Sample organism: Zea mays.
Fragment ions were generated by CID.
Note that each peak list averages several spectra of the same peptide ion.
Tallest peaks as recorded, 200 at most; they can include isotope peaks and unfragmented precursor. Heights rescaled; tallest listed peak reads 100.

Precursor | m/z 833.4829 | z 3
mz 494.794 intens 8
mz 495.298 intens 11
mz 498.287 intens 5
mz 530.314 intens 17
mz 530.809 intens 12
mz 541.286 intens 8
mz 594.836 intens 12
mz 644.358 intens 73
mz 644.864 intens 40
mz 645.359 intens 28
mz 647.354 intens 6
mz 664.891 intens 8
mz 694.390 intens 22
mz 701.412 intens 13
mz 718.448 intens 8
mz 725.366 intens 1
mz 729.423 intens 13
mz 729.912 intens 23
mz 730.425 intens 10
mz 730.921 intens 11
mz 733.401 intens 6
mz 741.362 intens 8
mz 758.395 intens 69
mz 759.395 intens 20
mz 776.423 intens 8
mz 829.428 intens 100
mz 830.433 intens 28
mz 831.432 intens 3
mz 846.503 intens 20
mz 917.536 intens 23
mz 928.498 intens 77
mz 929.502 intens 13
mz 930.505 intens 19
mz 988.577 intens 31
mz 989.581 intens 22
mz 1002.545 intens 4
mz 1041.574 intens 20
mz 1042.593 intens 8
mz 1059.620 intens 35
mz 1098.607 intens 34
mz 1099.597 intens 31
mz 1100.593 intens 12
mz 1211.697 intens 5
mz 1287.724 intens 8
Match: VLLLHAAQAAALDLGLVANPAESIK
Match confidence: very strong
Modifications: none
Theoretical neutral mass: 2497.4268 Da
Intensity explained: 83%
Order taken from the database: V1-A7, L12-D13, P20-K25
Assigned peaks:
494.794: b10++
530.314: b11++
530.809: b11++ M+1
541.286: y11-NH3++
644.358: y6
645.359: y6 M+1
718.448: b7
729.423: b15++
729.912: b15++ M+1
730.425: b15++ M+2
730.921: b15++ M+3
741.362: y7-NH3
758.395: y7
759.395: y7 M+1
829.428: y8
830.433: y8 M+1
831.432: y8 M+2
846.503: b8
917.536: b9
928.498: y9
929.502: y9 M+1
988.577: b10
989.581: b10 M+1
1041.574: y10
1042.593: b11-NH3
1059.620: b11
1098.607: y11
1099.597: y11 M+1
1100.593: y11 M+2
1211.697: y12
1287.724: b13